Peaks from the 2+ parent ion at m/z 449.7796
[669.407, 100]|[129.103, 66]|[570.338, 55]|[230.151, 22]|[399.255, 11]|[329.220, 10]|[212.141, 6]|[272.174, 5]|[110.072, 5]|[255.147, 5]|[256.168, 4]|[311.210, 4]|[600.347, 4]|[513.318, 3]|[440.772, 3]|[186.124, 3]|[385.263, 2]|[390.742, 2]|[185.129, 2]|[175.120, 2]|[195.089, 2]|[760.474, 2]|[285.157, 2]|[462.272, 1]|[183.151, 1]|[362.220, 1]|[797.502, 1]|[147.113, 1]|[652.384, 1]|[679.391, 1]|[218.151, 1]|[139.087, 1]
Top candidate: TKVGQIPR
How sure: 99%
Mods: none
Chemical formula: C39H71N13O11
Calculated mass: 897.5396 Da
Bonds covered: 6 of 7
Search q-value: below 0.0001
Source protein: CRISPR-associated protein Csh2 (DEACI_0126, A0A8S0XCT7)
Position in protein: 229-236
Taxon: Acididesulfobacillus acetoxydans
Measured neutral mass: 897.545 Da
Residues whose order the peaks leave open: Q5-I6
Peak labels:
[669.407, 100] "y6"|[129.103, 66] "n/a"|[570.338, 55] "y5"|[230.151, 22] "b2"|[399.255, 11] "y7++"|[329.220, 10] "b3"|[212.141, 6] "b2-H2O"|[272.174, 5] "y2"|[110.072, 5] "n/a"|[255.147, 5] "y2-NH3"|[256.168, 4] "n/a"|[311.210, 4] "b3-H2O"|[600.347, 4] "n/a"|[513.318, 3] "y4"|[440.772, 3] "parent-H2O++"|[186.124, 3] "n/a"|[385.263, 2] "n/a"|[390.742, 2] "y7-NH3++"|[185.129, 2] "n/a"|[175.120, 2] "y1"|[195.089, 2] "n/a"|[760.474, 2] "n/a"|[285.157, 2] "VGQ internal"|[462.272, 1] "n/a"|[183.151, 1] "n/a"|[362.220, 1] "n/a"|[797.502, 1] "y7"|[147.113, 1] "n/a"|[652.384, 1] "y6-NH3"|[679.391, 1] "n/a"|[218.151, 1] "n/a"|[139.087, 1] "n/a"

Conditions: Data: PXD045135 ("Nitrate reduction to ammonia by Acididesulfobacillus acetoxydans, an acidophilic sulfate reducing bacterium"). Sample species: Acididesulfobacillus acetoxydans. The sample: strain: DSM 29876; material: cells; medium: anoxic basal medium with glycerol and yeast extract; time: mid-exponential phase; treatment: nitrate as electron acceptor (20 mM nitrate). Digestion protease: trypsin. Fragment spectra were generated by HCD and measured on Orbitrap Exploris 480.